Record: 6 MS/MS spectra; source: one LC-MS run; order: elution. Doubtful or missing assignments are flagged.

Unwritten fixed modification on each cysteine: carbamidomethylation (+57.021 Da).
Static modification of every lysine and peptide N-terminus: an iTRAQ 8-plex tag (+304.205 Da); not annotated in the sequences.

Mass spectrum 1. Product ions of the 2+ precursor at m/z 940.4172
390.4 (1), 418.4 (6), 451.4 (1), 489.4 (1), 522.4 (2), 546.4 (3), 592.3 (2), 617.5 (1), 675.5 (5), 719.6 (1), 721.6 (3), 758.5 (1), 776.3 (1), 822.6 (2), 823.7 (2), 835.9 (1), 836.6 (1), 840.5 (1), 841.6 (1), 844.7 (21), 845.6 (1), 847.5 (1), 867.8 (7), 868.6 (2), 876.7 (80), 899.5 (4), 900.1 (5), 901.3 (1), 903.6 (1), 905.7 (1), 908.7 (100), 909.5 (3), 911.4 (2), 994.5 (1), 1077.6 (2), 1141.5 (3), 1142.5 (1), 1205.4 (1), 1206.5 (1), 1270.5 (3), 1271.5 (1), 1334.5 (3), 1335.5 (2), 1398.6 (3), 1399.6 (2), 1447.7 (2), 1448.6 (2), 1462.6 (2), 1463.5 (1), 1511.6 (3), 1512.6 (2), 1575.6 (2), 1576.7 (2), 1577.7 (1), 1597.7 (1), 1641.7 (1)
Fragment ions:
m/z 592.3: y4
m/z 1334.5: y10
m/z 418.4: b1
m/z 546.4: b2
m/z 675.5: b3
m/z 1141.5: b7
m/z 1448.6: b9
m/z 1270.5: b8-H2O
m/z 1142.5: b7 M+1
m/z 1335.5: y10 M+1
Peptide candidates:
- LQEMM(+31.99)ATM(+15.99)CQER (20%)
- LQEM(+31.99)MATM(+15.99)CQER (15%)
- another sequence or form (65%)
Same sequence; the site is what is uncertain.

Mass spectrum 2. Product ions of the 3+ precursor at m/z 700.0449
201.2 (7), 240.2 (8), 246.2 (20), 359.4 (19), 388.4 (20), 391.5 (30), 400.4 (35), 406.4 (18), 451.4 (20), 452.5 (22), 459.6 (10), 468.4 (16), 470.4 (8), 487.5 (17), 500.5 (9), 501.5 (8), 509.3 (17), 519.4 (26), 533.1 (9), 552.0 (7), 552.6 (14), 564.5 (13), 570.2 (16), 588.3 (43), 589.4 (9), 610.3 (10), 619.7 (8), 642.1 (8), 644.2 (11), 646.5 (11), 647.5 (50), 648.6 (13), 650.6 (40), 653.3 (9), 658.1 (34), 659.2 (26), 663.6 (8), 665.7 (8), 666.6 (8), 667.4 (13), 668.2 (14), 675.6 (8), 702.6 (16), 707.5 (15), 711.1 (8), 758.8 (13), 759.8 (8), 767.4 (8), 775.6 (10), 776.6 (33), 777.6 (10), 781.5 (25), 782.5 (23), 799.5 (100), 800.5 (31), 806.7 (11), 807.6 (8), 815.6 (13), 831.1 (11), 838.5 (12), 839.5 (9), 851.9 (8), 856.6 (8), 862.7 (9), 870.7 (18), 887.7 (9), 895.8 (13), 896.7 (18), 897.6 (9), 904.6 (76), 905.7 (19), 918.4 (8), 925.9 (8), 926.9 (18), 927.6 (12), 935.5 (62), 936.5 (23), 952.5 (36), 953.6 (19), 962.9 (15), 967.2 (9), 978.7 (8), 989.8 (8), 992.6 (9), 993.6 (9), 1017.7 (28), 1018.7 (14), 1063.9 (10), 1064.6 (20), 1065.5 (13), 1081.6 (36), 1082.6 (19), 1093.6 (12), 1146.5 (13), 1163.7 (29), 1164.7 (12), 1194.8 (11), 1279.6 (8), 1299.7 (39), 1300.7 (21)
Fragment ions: none
Peptide candidates: unassigned

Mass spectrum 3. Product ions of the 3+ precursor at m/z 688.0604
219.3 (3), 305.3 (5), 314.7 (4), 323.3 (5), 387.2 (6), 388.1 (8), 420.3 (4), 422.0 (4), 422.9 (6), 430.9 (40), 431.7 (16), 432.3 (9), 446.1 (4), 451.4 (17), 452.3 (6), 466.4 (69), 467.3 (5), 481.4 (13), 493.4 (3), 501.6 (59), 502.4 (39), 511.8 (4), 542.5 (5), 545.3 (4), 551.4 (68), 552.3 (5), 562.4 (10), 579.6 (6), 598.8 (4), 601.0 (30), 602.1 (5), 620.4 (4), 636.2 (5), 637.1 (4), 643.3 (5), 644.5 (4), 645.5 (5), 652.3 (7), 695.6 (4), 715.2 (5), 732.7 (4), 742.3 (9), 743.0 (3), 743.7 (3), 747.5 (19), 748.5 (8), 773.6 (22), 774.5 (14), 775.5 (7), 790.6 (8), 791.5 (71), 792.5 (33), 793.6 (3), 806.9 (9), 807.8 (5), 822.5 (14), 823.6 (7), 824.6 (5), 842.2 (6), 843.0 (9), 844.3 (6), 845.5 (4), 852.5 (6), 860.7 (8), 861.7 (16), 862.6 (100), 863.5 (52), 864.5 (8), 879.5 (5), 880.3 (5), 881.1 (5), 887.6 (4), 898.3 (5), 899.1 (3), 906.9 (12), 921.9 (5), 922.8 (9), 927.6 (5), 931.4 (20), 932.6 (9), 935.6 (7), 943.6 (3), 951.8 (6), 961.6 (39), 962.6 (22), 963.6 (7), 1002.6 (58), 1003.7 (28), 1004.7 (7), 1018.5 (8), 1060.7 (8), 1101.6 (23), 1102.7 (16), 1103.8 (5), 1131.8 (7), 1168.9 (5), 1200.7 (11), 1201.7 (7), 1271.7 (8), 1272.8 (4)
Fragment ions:
m/z 451.4: y1
m/z 791.5: y4
m/z 862.6: y5
m/z 961.6: y6
m/z 481.4: y6^2+
m/z 1060.7: y7
m/z 1131.8: y8
m/z 747.5: b4
m/z 430.9: b5^2+
m/z 931.4: b6
m/z 466.4: b6^2+
m/z 1002.6: b7
m/z 501.6: b7^2+
m/z 1101.6: b8
m/z 551.4: b8^2+
m/z 1200.7: b9
m/z 601.0: b9^2+
m/z 1271.7: b10
m/z 742.3: b12^2+
m/z 806.9: b13^2+
m/z 562.4: y2-NH3
m/z 645.5: y3-NH3
m/z 773.6: y4-H2O
m/z 943.6: y6-H2O
m/z 452.3: y1 M+1
m/z 748.5: b4 M+1
m/z 792.5: y4 M+1
m/z 863.5: y5 M+1
m/z 932.6: b6 M+1
m/z 962.6: y6 M+1
m/z 1003.7: b7 M+1
m/z 1102.7: b8 M+1
m/z 1201.7: b9 M+1
m/z 1272.8: b10 M+1
Peptide candidates:
- ANEQLAAVVAET(-18.01)QK (85%)
- another sequence or form (15%)

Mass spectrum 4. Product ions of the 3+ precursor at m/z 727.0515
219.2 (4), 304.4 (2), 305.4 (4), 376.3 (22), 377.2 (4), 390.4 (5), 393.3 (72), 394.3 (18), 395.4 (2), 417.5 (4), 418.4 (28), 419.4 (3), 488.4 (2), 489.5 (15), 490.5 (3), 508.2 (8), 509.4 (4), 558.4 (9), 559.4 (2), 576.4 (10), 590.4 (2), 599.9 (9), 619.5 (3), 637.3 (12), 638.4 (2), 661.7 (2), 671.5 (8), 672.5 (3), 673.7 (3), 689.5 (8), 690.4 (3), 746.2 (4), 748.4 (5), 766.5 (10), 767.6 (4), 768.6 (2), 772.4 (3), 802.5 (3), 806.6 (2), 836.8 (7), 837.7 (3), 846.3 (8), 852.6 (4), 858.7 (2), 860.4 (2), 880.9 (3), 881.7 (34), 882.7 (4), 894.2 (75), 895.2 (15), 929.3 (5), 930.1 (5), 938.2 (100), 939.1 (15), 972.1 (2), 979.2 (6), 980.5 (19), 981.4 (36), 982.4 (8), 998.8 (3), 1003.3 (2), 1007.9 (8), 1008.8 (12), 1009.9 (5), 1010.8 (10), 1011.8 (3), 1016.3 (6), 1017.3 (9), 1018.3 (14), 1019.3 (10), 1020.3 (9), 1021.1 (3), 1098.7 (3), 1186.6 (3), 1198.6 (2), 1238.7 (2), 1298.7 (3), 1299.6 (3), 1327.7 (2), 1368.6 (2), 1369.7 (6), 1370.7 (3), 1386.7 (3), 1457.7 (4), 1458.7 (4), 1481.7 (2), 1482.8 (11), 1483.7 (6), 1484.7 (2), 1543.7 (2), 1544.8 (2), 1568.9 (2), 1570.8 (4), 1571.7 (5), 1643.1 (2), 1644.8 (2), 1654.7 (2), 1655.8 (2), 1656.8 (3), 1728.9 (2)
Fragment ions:
m/z 393.3: y2
m/z 508.2: y3
m/z 637.3: y4
m/z 766.5: y5
m/z 1198.6: y6
m/z 599.9: y6^2+
m/z 1327.7: y7
m/z 802.5: y9^2+
m/z 846.3: y10^2+
m/z 881.7: y11^2+
m/z 418.4: b1
m/z 489.5: b2
m/z 576.4: b3
m/z 689.5: b4
m/z 852.6: b5
m/z 981.4: b6
m/z 894.2: b10^2+
m/z 376.3: y2-NH3
m/z 748.4: y5-H2O
m/z 671.5: b4-H2O
m/z 390.4: a1
m/z 558.4: b3-H2O or y10-H2O^3+
m/z 377.2: y2-NH3 M+1
m/z 394.3: y2 M+1
m/z 419.4: b1 M+1
m/z 490.5: b2 M+1
m/z 638.4: y4 M+1
m/z 672.5: b4-H2O M+1
m/z 690.4: b4 M+1
m/z 767.6: y5 M+1
m/z 982.4: b6 M+1
Peptide candidates:
- LASIYEKEEDW(+31.99)R (90%)

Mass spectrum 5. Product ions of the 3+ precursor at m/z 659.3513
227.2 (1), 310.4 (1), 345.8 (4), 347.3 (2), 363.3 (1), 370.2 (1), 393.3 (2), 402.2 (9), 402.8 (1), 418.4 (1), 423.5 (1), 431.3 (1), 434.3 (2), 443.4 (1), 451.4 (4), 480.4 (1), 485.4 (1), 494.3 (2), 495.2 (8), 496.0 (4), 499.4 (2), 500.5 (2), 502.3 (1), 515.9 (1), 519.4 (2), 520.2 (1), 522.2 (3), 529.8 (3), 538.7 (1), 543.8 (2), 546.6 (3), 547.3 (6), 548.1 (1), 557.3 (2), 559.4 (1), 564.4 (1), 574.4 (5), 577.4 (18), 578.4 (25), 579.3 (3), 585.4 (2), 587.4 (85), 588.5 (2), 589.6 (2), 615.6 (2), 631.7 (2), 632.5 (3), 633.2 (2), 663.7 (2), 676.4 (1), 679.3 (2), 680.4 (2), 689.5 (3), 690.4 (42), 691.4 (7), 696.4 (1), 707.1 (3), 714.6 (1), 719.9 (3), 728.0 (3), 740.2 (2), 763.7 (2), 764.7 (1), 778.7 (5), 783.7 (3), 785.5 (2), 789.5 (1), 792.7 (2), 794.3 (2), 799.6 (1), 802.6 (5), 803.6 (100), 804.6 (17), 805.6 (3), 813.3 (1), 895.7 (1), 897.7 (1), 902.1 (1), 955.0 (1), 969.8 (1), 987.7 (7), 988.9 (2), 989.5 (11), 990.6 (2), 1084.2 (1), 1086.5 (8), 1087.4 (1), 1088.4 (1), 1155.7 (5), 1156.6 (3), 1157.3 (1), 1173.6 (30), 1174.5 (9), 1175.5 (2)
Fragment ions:
m/z 522.2: y3
m/z 989.5: y7
m/z 495.2: y7^2+
m/z 1173.6: y9
m/z 587.4: y9^2+
m/z 577.4: b4
m/z 690.4: b5
m/z 803.6: b6
m/z 402.2: b6^2+
m/z 987.7: b8
m/z 494.3: b8^2+
m/z 728.0: b12^2+
m/z 529.8: y8-H2O^2+
m/z 578.4: y9-H2O^2+
m/z 804.6: b6 M+1
m/z 988.9: b8 M+1
m/z 990.6: y7 M+1
m/z 1174.5: y9 M+1
Peptide candidates:
- GSAGLLPSPELQEW(+31.99)R (90%)

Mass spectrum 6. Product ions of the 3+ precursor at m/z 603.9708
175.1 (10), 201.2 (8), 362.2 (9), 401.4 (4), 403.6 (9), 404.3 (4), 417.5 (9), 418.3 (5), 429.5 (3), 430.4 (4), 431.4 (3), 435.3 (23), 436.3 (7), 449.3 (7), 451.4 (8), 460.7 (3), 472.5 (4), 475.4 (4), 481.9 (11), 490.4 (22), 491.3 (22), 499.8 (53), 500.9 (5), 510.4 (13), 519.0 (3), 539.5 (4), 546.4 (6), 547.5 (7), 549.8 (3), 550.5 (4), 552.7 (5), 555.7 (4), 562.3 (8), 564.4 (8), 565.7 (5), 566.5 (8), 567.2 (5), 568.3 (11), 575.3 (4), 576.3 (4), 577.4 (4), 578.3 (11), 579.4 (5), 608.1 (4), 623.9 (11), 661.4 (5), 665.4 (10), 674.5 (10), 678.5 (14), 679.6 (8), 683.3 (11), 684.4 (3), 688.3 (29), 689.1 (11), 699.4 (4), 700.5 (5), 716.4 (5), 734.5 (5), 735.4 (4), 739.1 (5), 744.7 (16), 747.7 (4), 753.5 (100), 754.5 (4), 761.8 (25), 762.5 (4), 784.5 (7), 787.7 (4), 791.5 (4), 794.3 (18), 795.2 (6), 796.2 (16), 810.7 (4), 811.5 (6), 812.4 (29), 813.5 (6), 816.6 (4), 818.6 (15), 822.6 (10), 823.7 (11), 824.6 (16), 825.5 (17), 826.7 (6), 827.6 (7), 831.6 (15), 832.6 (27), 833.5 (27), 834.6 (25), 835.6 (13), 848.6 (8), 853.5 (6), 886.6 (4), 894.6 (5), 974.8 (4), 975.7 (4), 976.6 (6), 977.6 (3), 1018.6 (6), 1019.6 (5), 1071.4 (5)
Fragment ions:
m/z 175.1: y1
m/z 435.3: y3
m/z 678.5: y5
m/z 791.5: y6
m/z 848.6: y7
m/z 976.6: y8
m/z 362.2: b1
m/z 449.3: b2
m/z 683.3: b4
m/z 481.9: b6^2+
m/z 510.4: b7^2+
m/z 623.9: b9^2+
m/z 688.3: b10^2+
m/z 761.8: b11^2+
m/z 818.6: b12^2+
m/z 546.4: y4-H2O
m/z 831.6: y7-NH3
m/z 665.4: b4-H2O
m/z 436.3: y3 M+1
m/z 679.6: y5 M+1
m/z 684.4: b4 M+1
m/z 977.6: y8 M+1
Peptide candidates:
- GSFSEQGINEFLR, carrying a sodium ion in place of a proton (+21.982 Da) at an undetermined site (90%)

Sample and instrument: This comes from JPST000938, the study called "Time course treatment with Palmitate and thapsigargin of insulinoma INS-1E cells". Source organism: Rattus rattus. Conditions of this sample: material: INS-1E insulinoma cells; strain: INS-1E. The sample was digested using trypsin. Spectra from LTQ Orbitrap Velos, fragmentation method CID. Fragments were measured at unit resolution, so match them within 0.5 m/z.